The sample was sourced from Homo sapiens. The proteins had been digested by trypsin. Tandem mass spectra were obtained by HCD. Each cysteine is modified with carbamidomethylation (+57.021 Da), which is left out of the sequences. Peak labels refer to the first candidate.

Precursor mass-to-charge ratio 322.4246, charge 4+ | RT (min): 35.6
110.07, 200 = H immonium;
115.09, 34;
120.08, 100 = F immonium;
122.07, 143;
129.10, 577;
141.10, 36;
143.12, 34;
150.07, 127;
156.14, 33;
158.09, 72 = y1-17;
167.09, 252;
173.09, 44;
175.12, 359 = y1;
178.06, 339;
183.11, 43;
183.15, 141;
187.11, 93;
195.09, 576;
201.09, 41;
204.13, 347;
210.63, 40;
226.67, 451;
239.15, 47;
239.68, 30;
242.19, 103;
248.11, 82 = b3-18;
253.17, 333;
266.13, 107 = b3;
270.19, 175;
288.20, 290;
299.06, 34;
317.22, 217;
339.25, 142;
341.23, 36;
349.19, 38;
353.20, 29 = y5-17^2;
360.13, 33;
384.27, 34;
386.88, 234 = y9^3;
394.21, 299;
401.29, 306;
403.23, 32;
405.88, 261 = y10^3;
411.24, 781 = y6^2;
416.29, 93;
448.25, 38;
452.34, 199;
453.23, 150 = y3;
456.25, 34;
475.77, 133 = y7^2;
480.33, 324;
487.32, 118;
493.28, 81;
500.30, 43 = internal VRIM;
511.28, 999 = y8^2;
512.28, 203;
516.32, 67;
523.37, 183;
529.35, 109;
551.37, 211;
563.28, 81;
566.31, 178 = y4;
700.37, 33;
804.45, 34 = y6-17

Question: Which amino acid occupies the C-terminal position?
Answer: R, that is, arginine.

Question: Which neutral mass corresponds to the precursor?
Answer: It comes to 1285.669 Da, via (m/z − 1.00728) × 4.

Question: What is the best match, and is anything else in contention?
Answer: AGHAEVRIMFR
Probability: 99%

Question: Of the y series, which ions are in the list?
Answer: y1, y3, y4, y6, y7, y8, y9 and y10.

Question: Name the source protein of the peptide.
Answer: MMS19 nucleotide excision repair protein homolog (MMS19, Q96T76), residues 855 to 865.

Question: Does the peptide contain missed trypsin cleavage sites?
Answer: Missed sites: 1, after R7.

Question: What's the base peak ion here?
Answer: m/z 511.28 is labelled y8^2, which refers to the last 8 residues (AEVRIMFR), charge 2+.